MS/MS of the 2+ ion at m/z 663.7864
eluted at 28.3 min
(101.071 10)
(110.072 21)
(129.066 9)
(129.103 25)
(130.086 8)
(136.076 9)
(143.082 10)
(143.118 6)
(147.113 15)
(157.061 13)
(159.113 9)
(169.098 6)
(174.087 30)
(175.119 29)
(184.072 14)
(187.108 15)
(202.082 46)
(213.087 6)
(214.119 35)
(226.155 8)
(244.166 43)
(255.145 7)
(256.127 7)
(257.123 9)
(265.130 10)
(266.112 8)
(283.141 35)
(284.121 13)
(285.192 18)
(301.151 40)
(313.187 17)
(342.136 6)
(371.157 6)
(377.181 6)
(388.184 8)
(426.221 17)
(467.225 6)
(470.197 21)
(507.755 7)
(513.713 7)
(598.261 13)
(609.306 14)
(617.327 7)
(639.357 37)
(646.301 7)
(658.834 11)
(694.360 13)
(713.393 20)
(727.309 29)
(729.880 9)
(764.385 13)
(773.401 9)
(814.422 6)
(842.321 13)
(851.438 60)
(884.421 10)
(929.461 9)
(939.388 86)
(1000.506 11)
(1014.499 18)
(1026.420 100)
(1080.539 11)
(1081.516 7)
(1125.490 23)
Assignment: NSVSPDEMYER, probability 99%
Formula: C54H83N15O22S
Calculated mass: 1325.5558 Da
Cleavages seen: 7 of 10
Protein match: Leucine--tRNA ligase (leuS, Q0RCJ1)
Organism: Frankia alni
Observed mass: 1325.558 Da
Order not shown by the fragments: N1-S2, P5-D6, Y9-E10
Ions assigned:
  175.119 y1
  467.225 y3
  598.261 y4
  727.309 y5
  939.388 y7
  470.197 y7 2+
  1026.420 y8
  513.713 y8 2+
  1125.490 y9
  202.082 b2
  301.151 b3
  388.184 b4
  184.072 b2-H2O
  283.141 b3-H2O
  284.121 b3-NH3
  371.157 b4-NH3
  174.087 a2
  159.113 int(SV-CO)
  169.098 int(SV-H2O)
  187.108 int(SV)
  213.087 int(PD)
  136.076 immonium Y

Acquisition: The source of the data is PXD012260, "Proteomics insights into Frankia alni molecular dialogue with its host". The sample derives from Frankia alni ACN14a. Sample conditions: strain: ACN14a. Digested with trypsin. For these measurements the instrument was Q Exactive.